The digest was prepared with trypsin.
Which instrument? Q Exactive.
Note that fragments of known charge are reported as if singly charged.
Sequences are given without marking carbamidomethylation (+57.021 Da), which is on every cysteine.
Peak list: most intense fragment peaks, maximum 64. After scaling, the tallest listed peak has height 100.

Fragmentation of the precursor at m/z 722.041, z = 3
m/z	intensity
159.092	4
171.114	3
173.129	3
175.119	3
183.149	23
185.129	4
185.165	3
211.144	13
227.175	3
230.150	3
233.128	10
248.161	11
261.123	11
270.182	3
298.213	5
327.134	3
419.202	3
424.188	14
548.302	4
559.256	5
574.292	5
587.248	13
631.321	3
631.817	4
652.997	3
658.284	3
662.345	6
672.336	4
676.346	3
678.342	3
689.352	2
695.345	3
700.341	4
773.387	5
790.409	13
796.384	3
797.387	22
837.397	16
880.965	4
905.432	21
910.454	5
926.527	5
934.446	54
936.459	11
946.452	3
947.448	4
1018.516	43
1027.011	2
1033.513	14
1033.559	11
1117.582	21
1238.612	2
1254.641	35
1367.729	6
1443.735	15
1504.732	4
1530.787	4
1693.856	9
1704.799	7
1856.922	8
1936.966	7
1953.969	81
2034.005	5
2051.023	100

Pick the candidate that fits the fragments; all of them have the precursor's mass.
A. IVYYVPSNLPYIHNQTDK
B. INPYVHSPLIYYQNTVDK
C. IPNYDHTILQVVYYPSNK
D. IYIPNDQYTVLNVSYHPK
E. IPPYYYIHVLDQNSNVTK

Choice E, IPPYYYIHVLDQNSNVTK. How many b and y ions match? 1 for A, 2 for B, 3 for C, 2 for D and 16 for E.

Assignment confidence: 99%
Identified fragments: 183.149 [a2] | 211.144 [b2] | 230.150 [y2-H2O] | 233.128 [internal PY-CO] | 248.161 [y2] | 261.123 [internal PY] | 327.134 [internal YY] | 424.188 [internal PYY] | 548.302 [y5] | 587.248 [internal PYYY] | 662.345 [y6] | 790.409 [y7] | 797.387 [b6] | 837.397 [internal PYYYIH] | 905.432 [y8] | 1018.516 [y9] | 1117.582 [y10] | 1254.641 [y11] | 1367.729 [y12] | 1530.787 [y13] | 1693.856 [y14] | 1856.922 [y15] | 1953.969 [y16] | 2034.005 [y17-NH3] | 2051.023 [y17]